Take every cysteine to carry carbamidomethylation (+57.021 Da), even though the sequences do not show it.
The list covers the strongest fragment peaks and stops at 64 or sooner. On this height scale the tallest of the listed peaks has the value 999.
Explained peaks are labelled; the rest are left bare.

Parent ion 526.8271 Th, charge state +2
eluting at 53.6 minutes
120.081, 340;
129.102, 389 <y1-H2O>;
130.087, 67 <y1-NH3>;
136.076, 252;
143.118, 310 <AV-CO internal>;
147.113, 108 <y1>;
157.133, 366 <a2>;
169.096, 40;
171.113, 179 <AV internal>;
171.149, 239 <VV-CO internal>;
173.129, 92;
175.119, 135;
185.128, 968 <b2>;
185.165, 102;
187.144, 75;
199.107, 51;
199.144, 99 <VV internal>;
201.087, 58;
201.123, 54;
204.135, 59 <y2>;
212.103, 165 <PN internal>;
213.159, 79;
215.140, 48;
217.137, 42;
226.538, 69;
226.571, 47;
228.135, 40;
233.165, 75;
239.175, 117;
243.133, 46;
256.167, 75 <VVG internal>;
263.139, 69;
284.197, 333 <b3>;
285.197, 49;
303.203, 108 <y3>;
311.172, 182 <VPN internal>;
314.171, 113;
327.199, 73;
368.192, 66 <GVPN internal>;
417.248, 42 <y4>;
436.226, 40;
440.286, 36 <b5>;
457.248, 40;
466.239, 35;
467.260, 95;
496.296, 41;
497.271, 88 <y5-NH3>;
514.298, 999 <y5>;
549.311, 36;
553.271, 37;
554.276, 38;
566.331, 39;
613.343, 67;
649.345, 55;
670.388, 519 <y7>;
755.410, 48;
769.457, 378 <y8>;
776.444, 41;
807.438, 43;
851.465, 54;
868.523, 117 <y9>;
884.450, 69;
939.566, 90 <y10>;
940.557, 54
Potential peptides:
1) IAVVGVPNVGK, almost certain
Mods: none | Formula: C48H85N13O13 | Mass error: +0.6 ppm | Bonds covered: 10 of 10 | Organism: Fervidobacterium pennivorans

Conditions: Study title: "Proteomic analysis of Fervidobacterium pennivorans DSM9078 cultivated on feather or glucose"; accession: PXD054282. The origin of the sample is Fervidobacterium pennivorans DSM 9078. Recorded for this sample: strain: DSM 9078; genome: CP003260. Enzyme used for proteolysis: trypsin. Acquisition instrument: Orbitrap Exploris 480.